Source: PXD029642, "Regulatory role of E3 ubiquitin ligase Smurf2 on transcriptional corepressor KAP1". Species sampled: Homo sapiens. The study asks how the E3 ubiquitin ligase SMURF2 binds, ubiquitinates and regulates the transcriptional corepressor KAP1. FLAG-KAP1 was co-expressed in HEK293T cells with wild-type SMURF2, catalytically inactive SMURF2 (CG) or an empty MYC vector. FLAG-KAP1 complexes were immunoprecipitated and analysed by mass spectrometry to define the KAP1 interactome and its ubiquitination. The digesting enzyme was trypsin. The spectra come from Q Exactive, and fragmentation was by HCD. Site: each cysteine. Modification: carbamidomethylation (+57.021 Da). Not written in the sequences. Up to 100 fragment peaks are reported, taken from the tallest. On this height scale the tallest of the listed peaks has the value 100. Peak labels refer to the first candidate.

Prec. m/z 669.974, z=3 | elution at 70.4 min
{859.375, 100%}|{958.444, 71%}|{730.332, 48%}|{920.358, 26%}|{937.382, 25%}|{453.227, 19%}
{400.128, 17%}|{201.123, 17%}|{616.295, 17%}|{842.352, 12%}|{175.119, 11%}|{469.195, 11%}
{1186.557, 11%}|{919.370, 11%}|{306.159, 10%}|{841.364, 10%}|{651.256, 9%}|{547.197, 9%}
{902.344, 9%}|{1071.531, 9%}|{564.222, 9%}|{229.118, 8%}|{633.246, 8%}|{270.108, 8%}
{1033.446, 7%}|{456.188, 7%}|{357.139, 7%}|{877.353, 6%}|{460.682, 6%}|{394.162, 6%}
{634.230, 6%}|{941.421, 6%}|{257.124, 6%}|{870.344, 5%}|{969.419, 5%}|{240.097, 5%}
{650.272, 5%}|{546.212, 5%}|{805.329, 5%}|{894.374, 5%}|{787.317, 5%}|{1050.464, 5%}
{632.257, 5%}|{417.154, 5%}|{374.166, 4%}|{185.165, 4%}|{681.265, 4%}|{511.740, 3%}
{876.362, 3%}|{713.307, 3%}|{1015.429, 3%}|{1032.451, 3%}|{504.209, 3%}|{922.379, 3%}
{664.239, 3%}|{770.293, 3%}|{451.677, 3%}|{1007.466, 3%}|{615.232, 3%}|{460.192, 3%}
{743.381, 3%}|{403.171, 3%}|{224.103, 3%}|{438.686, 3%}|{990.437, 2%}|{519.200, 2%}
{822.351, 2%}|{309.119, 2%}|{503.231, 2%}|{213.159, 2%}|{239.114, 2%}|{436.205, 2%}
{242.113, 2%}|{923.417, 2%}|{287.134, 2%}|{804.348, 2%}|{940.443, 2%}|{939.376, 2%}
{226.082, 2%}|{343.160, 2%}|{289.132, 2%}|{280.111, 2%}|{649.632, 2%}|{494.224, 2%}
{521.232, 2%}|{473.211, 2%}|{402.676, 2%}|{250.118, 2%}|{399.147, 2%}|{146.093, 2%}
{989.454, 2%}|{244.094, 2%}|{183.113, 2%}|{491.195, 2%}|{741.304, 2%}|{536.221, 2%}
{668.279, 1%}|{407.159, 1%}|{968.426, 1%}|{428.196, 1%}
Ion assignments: 175.12 (y1), 306.16 (y2), 453.23 (y3), 616.30 (y4), 730.33 (y5), 859.38 (y6), 958.44 (y7), 1071.53 (y8), 1186.56 (y9), 257.12 (b2), 417.15 (b3), 564.22 (b4), 651.26 (b5), 822.35 (b6), 937.38 (b7), 469.20 (b7++), 1050.46 (b8), 289.13 (y2-NH3), 436.21 (y3-NH3), 713.31 (y5-NH3), 841.36 (y6-H2O), 842.35 (y6-NH3), 941.42 (y7-NH3), 239.11 (b2-H2O), 240.10 (b2-NH3), 399.15 (b3-H2O), 400.13 (b3-NH3), 546.21 (b4-H2O), 547.20 (b4-NH3), 633.25 (b5-H2O), 634.23 (b5-NH3), 804.35 (b6-H2O), 805.33 (b6-NH3), 402.68 (b6-H2O++), 403.17 (b6-NH3++), 919.37 (b7-H2O), 920.36 (b7-NH3), 460.19 (b7-H2O++), 460.68 (b7-NH3++), 1032.45 (b8-H2O), 1033.45 (b8-NH3), 185.17 (int. IV-CO), 201.12 (int. DI-CO), 213.16 (int. IV), 226.08 (int. EN-H2O), 229.12 (int. DI), 244.09 (int. EN), 287.13 (int. K(+43.01)D), 343.16 (int. VEN), 374.17 (int. SK(+43.01)D), 521.23 (int. FSK(+43.01)D)
Ranked matches:
- QQCFSK(+43.01)DIVENYFMR	probable
Chemical formula: C87H130N24O27S2 | Calculated monoisotopic mass: 2006.8979 Da | Intensity explained: 79% | From protein: Transcription intermediary factor 1-beta (TRIM28, Q13263) | Organism: Homo sapiens | Residues whose order the peaks leave open: none